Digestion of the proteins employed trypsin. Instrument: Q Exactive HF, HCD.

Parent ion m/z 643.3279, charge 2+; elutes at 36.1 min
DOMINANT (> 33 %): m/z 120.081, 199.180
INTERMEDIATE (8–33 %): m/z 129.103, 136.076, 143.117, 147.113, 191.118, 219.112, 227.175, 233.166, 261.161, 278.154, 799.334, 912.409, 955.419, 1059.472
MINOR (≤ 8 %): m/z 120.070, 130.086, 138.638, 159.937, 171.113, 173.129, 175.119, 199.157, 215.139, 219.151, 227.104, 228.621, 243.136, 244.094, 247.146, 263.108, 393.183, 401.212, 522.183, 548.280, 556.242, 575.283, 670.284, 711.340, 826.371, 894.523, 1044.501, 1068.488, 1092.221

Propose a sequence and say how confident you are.
IIFLENYDMK
Probability correct: 99%

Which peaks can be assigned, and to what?
199.180 = a2, 120.081 = F immonium, 227.175 = b2, 233.166 = internal IF-28, 136.076 = Y immonium, 1059.472 = y8, 799.334 = y6, 912.409 = y7, 129.103 = y1-18, 261.161 = internal IF, 278.154 = y2, 147.113 = y1, 215.139 = internal LE-28, 130.086 = y1-17, 393.183 = y3, 670.284 = y5, 243.136 = internal LE, 556.242 = y4, 244.094 = internal EN, 522.183 = internal ENYD

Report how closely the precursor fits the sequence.
With a calculated m/z of 643.3285, the error comes to -0.9 ppm.

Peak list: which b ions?
b2.

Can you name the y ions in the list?
y1, y2, y3, y4, y5, y6, y7 and y8.